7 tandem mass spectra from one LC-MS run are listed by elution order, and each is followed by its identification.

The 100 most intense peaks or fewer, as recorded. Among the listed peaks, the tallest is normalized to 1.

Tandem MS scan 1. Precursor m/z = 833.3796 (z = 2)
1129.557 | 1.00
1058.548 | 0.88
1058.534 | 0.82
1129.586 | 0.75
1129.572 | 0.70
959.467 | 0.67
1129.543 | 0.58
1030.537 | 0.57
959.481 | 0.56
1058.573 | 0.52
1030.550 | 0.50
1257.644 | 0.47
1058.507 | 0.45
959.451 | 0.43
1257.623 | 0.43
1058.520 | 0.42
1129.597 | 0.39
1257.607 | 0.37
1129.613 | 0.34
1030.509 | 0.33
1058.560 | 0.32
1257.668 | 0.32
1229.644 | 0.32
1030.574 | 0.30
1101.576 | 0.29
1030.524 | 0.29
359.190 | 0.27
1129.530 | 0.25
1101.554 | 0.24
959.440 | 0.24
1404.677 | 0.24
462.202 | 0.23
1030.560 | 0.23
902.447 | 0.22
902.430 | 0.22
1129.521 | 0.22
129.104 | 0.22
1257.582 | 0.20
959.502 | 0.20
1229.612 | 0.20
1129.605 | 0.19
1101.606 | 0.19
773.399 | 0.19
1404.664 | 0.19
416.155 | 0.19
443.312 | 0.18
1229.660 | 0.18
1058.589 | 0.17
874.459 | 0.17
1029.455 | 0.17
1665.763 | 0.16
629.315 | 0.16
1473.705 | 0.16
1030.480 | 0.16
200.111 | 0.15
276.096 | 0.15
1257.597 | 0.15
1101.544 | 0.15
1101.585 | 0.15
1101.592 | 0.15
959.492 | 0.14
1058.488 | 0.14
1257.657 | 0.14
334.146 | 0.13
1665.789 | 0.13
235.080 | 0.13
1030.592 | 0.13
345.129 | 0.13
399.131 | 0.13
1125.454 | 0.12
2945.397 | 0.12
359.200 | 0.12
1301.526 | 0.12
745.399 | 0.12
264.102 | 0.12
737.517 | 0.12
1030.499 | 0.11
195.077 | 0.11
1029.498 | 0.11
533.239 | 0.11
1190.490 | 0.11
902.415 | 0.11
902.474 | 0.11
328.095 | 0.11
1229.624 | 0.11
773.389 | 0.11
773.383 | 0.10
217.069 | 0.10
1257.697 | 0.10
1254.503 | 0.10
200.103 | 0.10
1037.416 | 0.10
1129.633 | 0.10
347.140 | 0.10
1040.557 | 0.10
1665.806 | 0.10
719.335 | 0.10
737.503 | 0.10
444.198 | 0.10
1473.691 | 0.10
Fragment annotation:
ion	m/z
y(3)	359.190
y(4)	462.202
y(7)	719.335
y(11)	1125.454
y(12)	1254.503
y(4)-H2O	444.198
Possible sequences:
1. GLIQEM[Oxidation]SGDASVCPDK | good, 90%
Intensity explained: 4%
From protein: Semaphorin-4D (SEMA4D, Q92854)

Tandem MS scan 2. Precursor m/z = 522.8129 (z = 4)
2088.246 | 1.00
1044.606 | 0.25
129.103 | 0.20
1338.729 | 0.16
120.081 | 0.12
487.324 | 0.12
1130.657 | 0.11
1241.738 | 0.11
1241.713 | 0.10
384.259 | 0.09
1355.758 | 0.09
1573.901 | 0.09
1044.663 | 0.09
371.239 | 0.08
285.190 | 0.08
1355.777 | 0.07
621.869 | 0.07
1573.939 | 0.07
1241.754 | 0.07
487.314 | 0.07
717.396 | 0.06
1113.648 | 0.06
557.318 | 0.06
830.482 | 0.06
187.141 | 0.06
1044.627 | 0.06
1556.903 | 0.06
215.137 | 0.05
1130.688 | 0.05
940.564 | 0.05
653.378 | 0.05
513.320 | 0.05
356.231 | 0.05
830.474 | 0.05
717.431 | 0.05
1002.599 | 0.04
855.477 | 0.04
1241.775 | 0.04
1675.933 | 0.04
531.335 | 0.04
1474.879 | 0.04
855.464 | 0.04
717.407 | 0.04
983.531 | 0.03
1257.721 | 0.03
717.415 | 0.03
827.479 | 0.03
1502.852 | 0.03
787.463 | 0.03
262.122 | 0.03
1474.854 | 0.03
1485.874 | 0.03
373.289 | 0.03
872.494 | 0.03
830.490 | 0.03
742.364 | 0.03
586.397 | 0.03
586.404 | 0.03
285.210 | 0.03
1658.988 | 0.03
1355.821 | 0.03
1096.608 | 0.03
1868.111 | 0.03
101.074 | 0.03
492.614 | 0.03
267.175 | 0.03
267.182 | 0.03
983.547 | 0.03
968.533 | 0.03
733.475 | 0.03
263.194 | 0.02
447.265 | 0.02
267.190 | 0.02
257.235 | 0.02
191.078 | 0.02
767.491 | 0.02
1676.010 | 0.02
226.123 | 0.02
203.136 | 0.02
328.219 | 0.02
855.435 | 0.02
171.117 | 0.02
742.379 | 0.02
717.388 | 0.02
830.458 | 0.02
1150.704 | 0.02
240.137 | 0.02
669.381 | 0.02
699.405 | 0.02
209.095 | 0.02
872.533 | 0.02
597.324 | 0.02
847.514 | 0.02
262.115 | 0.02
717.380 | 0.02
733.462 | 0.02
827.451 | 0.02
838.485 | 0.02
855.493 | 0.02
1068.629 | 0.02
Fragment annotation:
ion	m/z
y(2)	203.136
y(5)	487.324
y(6)	586.397
y(7)	733.462
y(8)	847.514
b(7)	872.494
b(9)	1113.648
b(9)²⁺	557.318
b(10)	1241.713
b(11)	1355.758
b(12)	1502.852
y(6)-NH3²⁺	285.190
y(8)-NH3	830.474
b(7)-NH3	855.464
b(8)-NH3	968.533
b(9)-NH3	1096.608
b(11)-NH3	1338.729
b(11)-H2O²⁺	669.381
b(16)-H2O	1868.111
internal GKVA	356.231
internal VGKV	384.259
Imm-F	120.081
Possible sequences:
1. IGQRRFNLQKNFVGKVAL | good, 90%
Intensity explained: 23%
From protein: Cochlin (COCH, O43405)

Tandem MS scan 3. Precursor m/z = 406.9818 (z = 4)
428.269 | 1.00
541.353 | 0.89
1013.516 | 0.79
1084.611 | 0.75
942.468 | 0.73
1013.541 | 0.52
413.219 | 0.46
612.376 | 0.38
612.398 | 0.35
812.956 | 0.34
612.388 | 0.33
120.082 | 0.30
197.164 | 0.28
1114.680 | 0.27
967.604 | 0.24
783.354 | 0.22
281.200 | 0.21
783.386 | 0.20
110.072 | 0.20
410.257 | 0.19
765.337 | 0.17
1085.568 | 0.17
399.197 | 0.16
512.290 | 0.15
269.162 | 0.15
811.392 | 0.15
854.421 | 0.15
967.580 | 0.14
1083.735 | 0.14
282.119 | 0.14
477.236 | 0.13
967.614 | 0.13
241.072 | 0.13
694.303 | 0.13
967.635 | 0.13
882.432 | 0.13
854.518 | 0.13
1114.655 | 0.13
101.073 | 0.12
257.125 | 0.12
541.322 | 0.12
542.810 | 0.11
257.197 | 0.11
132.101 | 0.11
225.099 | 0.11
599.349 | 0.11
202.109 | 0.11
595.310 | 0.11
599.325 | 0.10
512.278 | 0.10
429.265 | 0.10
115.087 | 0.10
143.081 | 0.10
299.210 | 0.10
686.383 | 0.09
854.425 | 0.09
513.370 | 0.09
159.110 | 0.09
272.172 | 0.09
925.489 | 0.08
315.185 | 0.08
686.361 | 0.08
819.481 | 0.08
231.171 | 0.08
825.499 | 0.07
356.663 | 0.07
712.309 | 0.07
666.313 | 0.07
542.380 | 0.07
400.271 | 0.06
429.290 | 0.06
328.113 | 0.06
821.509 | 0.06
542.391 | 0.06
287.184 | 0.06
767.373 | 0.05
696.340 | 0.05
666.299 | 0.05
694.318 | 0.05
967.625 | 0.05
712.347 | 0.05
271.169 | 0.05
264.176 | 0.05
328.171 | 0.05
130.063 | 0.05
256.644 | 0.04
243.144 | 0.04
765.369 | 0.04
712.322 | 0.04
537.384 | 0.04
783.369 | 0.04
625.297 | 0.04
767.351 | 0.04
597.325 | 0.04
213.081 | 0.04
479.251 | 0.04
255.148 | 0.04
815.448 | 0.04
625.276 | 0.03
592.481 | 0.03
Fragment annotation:
ion	m/z
y(1)	132.101
y(2)	231.171
y(6)	686.361
y(9)	942.468
y(10)	1013.516
y(12)²⁺	599.325
b(2)	315.185
b(3)	428.269
b(4)	541.353
b(5)	612.388
y(7)-NH3²⁺	399.197
b(3)-H2O	410.257
a(2)	287.184
a(3)	400.271
parent²⁺	812.956
internal GAQ	257.125
Imm-H	110.072
Possible sequences:
1. KWLLAAGAQKCHSVI | firm, 99%
Intensity explained: 34%
From protein: Tripeptidyl-peptidase 1 (TPP1, O14773)

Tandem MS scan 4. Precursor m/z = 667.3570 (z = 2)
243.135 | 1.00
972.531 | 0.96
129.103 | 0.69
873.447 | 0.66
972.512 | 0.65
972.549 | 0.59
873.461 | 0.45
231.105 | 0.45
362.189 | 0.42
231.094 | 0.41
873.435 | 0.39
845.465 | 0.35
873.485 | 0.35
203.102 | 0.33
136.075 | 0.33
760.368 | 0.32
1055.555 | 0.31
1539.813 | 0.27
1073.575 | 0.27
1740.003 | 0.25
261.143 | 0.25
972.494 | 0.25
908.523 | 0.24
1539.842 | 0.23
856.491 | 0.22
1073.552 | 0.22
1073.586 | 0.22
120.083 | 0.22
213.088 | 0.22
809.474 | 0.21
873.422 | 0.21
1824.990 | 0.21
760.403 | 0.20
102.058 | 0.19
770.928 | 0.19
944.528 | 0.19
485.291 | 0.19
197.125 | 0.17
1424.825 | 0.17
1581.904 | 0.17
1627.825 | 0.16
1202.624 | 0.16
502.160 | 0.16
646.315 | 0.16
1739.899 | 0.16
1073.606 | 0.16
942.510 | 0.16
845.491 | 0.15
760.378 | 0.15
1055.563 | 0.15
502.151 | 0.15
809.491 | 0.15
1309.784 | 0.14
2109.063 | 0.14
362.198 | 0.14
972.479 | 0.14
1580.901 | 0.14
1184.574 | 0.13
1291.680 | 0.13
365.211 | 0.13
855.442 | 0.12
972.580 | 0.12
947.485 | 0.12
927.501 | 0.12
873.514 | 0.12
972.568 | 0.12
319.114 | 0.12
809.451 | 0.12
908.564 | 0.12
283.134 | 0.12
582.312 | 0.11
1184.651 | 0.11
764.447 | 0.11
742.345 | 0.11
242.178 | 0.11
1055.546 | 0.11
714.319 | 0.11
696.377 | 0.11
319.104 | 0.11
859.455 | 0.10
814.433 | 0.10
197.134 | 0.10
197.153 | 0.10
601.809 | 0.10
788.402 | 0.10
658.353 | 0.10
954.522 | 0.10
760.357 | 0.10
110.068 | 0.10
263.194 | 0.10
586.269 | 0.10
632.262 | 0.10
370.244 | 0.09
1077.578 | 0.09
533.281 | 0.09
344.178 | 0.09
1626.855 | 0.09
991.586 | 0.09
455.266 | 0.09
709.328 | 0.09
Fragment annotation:
ion	m/z
y(2)	261.143
y(3)	362.189
b(3)	370.244
b(5)	646.315
b(7)	760.368
b(8)	873.447
b(9)	972.512
b(10)	1073.575
b(11)	1202.624
b(11)²⁺	601.809
y(2)-H2O	243.135
y(3)-H2O	344.178
b(7)-H2O	742.345
b(8)-CH4SO	809.451
b(8)-H2O	855.442
b(9)-CH4SO	908.523
b(9)-H2O	954.522
b(10)-H2O	1055.555
b(11)-H2O	1184.574
parent-H2O²⁺	658.353
Possible sequences:
1. LKQEM[Oxidation]GGIVTEL | firm, 99%
Intensity explained: 26%
From protein: CD82 antigen (CD82, P27701)

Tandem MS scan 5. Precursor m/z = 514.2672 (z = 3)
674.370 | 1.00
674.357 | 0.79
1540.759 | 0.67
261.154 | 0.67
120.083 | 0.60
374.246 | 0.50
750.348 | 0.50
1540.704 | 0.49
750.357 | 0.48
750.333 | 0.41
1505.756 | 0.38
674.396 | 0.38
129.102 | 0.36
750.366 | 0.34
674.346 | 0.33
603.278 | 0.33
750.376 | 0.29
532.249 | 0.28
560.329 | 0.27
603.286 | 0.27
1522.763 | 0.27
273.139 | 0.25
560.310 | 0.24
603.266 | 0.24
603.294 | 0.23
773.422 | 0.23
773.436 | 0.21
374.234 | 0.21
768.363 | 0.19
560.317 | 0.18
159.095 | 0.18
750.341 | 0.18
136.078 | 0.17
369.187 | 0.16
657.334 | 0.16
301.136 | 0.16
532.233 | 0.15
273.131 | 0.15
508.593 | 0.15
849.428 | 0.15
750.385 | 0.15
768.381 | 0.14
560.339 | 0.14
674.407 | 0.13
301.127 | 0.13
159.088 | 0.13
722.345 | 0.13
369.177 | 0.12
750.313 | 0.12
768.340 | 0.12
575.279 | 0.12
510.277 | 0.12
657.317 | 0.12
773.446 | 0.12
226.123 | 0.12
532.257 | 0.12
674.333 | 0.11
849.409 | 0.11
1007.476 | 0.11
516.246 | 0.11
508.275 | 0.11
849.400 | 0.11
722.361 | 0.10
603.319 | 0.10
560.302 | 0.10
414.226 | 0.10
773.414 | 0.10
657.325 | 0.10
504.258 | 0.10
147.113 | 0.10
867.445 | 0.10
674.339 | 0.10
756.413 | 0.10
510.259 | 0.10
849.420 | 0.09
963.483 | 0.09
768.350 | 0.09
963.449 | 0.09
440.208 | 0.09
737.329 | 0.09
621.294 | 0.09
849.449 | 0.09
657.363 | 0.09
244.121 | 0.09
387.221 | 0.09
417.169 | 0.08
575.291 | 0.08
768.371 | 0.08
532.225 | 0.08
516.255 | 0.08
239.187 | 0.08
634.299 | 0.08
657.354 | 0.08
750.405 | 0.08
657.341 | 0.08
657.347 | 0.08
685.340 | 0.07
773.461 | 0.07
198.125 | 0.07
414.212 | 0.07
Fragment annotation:
ion	m/z
y(1)	147.113
y(2)	261.154
y(3)	374.234
y(4)	560.317
y(5)	674.357
y(6)	773.436
y(6)²⁺	387.221
b(5)	621.294
b(6)	768.350
y(1)-H2O	129.102
y(5)-NH3	657.334
y(6)-NH3	756.413
b(3)-H2O	369.177
b(4)-H2O	532.233
b(5)-H2O	603.278
b(6)-H2O	750.348
b(7)-H2O	849.409
b(8)-H2O	963.449
b(9)-H2O²⁺	575.279
parent-NH3³⁺	508.593
internal NWI	414.212
Imm-F	120.083
Imm-Y	136.078
Possible sequences:
1. EEKYAFVNWINK | firm, 99%
Intensity explained: 28%

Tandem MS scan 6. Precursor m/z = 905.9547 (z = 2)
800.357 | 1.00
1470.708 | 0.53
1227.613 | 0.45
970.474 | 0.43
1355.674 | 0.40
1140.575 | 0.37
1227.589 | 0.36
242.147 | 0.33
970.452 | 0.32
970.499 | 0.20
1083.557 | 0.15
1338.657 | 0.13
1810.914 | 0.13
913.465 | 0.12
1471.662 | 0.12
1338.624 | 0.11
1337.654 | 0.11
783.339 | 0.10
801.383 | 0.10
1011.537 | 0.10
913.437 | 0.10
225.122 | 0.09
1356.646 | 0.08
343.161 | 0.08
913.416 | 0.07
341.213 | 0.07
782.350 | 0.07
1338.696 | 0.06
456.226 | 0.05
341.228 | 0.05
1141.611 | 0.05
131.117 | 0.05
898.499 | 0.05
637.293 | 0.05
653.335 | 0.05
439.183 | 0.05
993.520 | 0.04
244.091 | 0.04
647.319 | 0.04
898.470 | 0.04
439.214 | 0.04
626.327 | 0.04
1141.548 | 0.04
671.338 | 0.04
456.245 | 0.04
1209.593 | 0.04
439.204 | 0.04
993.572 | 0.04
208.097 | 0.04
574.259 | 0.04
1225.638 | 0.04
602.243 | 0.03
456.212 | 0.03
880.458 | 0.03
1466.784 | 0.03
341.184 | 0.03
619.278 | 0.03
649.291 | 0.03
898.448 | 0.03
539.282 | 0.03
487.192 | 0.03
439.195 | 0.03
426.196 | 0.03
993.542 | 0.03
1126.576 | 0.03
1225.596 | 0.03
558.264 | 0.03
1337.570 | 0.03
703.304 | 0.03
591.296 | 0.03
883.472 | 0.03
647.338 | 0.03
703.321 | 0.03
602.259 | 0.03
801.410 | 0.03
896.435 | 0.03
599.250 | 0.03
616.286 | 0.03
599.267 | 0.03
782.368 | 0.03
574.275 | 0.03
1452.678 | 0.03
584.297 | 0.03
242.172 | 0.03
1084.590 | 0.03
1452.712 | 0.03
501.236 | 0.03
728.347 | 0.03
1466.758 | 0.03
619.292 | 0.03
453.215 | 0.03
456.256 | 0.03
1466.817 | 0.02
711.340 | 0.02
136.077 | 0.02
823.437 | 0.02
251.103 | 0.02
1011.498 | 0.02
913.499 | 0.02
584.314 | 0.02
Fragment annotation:
ion	m/z
y(5)	703.304
y(6)	800.357
y(7)	913.437
y(8)	970.452
y(9)	1083.557
y(10)	1140.575
y(11)	1227.589
y(12)	1355.674
y(13)	1470.708
b(2)	242.147
b(3)	341.213
b(4)	456.245
b(5)	584.297
b(6)	671.338
b(7)	728.347
b(9)	898.470
b(10)	1011.537
b(14)	1466.758
y(4)-NH3	599.250
y(6)-H2O	782.350
y(6)-NH3	783.339
y(11)-H2O	1209.593
y(12)-H2O	1337.654
y(12)-NH3	1338.624
y(13)-H2O	1452.678
b(2)-NH3	225.122
b(4)-NH3	439.214
b(6)-H2O	653.335
b(7)-NH3	711.340
b(8)-H2O	823.437
b(9)-H2O	880.458
b(10)-H2O	993.542
internal DQ	244.091
internal QVD	343.161
Imm-Y	136.077
y(12)-H2O 13C	1338.657
Possible sequences:
1. IQVDQSGLGLPSRDYY | firm, 99%
Intensity explained: 59%
From protein: Endothelin-converting enzyme 1 (ECE1, P42892)

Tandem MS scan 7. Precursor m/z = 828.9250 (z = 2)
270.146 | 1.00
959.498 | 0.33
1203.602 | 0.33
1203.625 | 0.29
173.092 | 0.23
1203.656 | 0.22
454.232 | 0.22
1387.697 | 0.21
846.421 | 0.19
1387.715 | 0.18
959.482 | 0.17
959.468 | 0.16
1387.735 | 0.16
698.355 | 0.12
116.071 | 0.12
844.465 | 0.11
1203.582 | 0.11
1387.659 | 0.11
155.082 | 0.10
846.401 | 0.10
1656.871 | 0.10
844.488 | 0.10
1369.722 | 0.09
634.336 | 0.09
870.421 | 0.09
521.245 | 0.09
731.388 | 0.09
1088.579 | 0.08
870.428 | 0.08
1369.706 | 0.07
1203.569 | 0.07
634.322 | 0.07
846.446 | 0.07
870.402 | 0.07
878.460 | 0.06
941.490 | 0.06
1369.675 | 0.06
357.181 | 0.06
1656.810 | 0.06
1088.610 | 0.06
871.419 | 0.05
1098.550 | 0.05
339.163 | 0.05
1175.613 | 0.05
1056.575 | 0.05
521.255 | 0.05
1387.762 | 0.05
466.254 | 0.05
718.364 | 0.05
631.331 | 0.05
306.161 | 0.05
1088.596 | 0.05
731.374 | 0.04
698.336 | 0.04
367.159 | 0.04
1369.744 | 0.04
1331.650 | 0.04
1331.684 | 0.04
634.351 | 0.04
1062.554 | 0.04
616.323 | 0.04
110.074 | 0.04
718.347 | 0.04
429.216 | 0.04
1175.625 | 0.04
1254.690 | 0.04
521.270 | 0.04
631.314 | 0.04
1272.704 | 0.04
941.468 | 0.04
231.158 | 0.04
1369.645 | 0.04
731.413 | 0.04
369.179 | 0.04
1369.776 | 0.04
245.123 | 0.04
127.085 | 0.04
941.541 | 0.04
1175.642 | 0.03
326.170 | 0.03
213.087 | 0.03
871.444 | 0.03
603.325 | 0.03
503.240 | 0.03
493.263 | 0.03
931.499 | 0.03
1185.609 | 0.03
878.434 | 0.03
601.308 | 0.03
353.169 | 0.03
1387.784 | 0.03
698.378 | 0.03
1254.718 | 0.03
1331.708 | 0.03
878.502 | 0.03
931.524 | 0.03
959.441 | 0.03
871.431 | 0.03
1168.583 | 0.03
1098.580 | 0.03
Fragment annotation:
ion	m/z
y(1)	116.071
y(2)	173.092
y(3)	270.146
y(4)	357.181
y(5)	454.232
y(6)	601.308
y(7)	698.355
y(14)	1331.684
b(2)	213.087
b(3)	326.170
b(6)	631.314
b(7)	718.347
b(9)	846.401
b(10)	959.498
b(12)	1203.625
b(14)	1387.697
y(2)-H2O	155.082
y(4)-H2O	339.163
b(10)-H2O	941.490
b(12)-H2O	1185.609
b(14)-H2O	1369.706
a(6)	603.325
a(10)	931.499
a(12)	1175.625
internal PFPS	429.216
internal PAHSGA	521.245
Imm-H	110.074
Possible sequences:
1. DPLPAHSGALPFPSPGP | firm, 99%
Intensity explained: 42%
From protein: Tyrosine-protein phosphatase non-receptor type 23 (PTPN23, Q9H3S7)

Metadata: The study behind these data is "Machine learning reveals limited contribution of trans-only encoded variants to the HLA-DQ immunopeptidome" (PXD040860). Source species: Homo sapiens. Experimental condition: run type: fraction series; strain: IHW09090; material: HLA-homozygous B lymphoblastoid cells; medium: RPMI with 15% fetal bovine serum and sodium pyruvate; extract: HLA-DQ-bound peptides (SPVL3 antibody affinity eluate); fraction: RP-HPLC fraction 22. The spectra come from peptides that were not subjected to protease digestion. Run on TripleTOF 5600.